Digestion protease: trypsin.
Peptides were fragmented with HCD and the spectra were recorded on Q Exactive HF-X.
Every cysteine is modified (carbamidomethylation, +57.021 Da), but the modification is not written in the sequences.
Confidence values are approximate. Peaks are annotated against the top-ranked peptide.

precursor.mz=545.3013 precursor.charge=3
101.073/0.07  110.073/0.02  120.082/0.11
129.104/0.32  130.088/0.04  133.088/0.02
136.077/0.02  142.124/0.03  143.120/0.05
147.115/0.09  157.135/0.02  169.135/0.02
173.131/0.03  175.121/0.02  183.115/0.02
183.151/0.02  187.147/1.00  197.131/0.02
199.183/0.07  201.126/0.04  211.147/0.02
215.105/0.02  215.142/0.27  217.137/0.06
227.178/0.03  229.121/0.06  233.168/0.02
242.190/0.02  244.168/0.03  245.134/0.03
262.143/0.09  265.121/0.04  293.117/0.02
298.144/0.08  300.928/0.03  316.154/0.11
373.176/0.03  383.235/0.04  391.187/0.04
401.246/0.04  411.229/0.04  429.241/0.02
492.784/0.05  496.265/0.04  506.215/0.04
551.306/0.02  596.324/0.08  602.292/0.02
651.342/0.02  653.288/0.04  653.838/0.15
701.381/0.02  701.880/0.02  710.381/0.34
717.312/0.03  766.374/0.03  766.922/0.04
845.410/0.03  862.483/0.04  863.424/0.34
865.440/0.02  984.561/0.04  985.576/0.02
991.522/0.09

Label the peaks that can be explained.
ion	m/z
y1	147.115
y2	262.143
y3	391.187
y4	506.215
y5	653.288
y6	766.374
y7	863.424
y8	991.522
y8++	496.265
y10++	596.324
y11++	653.838
y12++	710.381
y13++	766.922
b2	215.142
y1-H2O	129.104
y1-NH3	130.088
y3-H2O	373.176
y7-H2O	845.410
y12-H2O++	701.381
b2-H2O	197.131
a2	187.147
int SI-CO	173.131
int SI-H2O	183.115
int PL-CO	183.151
int LL-CO	199.183
int SI	201.126
int PL	211.147
int LL	227.178
int LD	229.121
int IK	242.190
int LDS-H2O	298.144
int LDS	316.154
int LLDS	429.241
int PLFDE	602.292
immonium F	120.082
y12-H2O++ iso1	701.880

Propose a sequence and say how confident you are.
TLLDSIKPLFDEDK, 99%